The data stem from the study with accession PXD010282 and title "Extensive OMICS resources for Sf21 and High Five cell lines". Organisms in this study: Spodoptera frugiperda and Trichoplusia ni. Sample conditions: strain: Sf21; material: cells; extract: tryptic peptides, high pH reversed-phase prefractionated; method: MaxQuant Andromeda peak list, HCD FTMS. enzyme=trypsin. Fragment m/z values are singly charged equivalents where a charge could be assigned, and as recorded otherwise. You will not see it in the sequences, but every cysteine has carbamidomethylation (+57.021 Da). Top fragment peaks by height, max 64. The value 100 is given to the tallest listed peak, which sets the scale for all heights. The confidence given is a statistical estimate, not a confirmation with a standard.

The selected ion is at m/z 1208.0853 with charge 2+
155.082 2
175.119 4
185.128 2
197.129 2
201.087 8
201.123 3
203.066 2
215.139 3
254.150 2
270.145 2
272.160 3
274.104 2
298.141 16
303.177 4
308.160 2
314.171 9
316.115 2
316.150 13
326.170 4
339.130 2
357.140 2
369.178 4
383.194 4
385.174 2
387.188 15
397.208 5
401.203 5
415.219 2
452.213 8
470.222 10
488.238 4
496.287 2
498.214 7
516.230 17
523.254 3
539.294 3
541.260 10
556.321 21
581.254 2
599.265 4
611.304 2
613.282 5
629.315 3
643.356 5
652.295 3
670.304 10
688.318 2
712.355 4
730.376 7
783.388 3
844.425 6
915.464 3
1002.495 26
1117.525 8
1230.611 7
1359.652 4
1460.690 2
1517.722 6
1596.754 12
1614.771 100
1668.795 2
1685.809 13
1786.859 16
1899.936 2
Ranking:
#1 DSLAEITAPGTELDSANSSPGVQR (confident)
Modified residues: none
Precursor mass error: -0.0 ppm
Matched intensity: 79%
Bond coverage: 18 of 23
Neutral mass: 2414.156 Da
Ion assignments: 155.082 [internal PG] | 175.119 [y1+] | 185.128 [internal LA] | 197.129 [internal IT-H2O] | 201.087 [internal AE] | 201.123 [internal SL] | 203.066 [b2+] | 215.139 [internal IT] | 254.150 [internal PGV] | 270.145 [internal TAP] | 272.160 [internal SLA] | 274.104 [internal DSA] | 298.141 [b3-H2O+] | 303.177 [y2+] | 314.171 [internal LAE] | 316.150 [b3+] | 369.178 [b4-H2O+] | 385.174 [internal PGTE] | 387.188 [b4+] | 401.203 [internal SLAE] | 415.219 [internal AEIT] | 488.238 [a5+] | 516.230 [b5+] | 539.294 [y5-NH3+] | 556.321 [y5+] | 611.304 [b6-H2O+] | 613.282 [internal PGTELD] | 629.315 [b6+] | 643.356 [y6+] | 712.355 [b7-H2O+] | 783.388 [b8-H2O+] | 844.425 [y8+] | 915.464 [y9+] | 1002.495 [y10+] | 1117.525 [y11+] | 1230.611 [y12+] | 1359.652 [y13+] | 1460.690 [y14+] | 1517.722 [y15+] | 1596.754 [y16-H2O+] | 1614.771 [y16+] | 1668.795 [y17-NH3+] | 1786.859 [y18+] | 1899.936 [y19+]